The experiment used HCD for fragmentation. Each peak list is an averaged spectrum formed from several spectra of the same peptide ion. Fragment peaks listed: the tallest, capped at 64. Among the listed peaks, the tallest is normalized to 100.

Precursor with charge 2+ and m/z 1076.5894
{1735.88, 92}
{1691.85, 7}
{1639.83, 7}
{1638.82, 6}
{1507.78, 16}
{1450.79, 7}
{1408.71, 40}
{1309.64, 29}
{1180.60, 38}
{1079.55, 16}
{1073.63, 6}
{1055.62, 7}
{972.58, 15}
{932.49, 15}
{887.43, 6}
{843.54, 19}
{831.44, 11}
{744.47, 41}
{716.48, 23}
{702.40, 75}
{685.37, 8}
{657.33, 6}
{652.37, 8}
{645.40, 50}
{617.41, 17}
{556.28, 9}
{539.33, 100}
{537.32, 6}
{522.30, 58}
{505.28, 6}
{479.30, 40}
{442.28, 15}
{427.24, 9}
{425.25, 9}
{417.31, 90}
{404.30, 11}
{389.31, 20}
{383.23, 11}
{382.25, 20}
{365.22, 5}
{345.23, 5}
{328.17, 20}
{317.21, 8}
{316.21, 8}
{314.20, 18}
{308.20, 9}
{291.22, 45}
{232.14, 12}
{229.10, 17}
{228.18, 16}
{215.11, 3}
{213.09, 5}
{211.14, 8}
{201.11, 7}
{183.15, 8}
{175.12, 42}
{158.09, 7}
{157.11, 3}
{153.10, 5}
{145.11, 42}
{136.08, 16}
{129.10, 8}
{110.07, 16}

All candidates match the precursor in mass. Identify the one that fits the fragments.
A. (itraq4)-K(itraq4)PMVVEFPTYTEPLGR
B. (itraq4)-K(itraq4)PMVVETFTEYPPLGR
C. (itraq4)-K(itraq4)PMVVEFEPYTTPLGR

Select B ((itraq4)-K(itraq4)PMVVETFTEYPPLGR).

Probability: 0.99
Peak annotations:
Y immonium: 136.08
tag ion: 145.11
y1-H2O: 157.11
y1-NH3: 158.09
y1: 175.12
int PL-CO: 183.15
int PM-CO: 201.11
int PL: 211.14
y2-NH3: 215.11
int PM: 229.10
y2: 232.14
int PPL: 308.20
int PMV: 328.17
y3: 345.23
int PPLG: 365.22
a1: 389.31
b1: 417.31
y4-NH3: 425.25
int PMVV: 427.24
y4: 442.28
y5-NH3: 522.30
y5: 539.33
int PMVVE: 556.28
a3: 617.41
b3: 645.40
b9-H2O 2+: 652.37
int PMVVET: 657.33
y6-NH3: 685.37
y6: 702.40
a4: 716.48
b4: 744.47
y7: 831.44
b5: 843.54
y8: 932.49
b6: 972.58
b7-H2O: 1055.62
b7: 1073.63
y9: 1079.55
y10: 1180.60
y11: 1309.64
y12: 1408.71
b10: 1450.79
y13: 1507.78
y14: 1638.82
y14 isotope: 1639.83
y15: 1735.88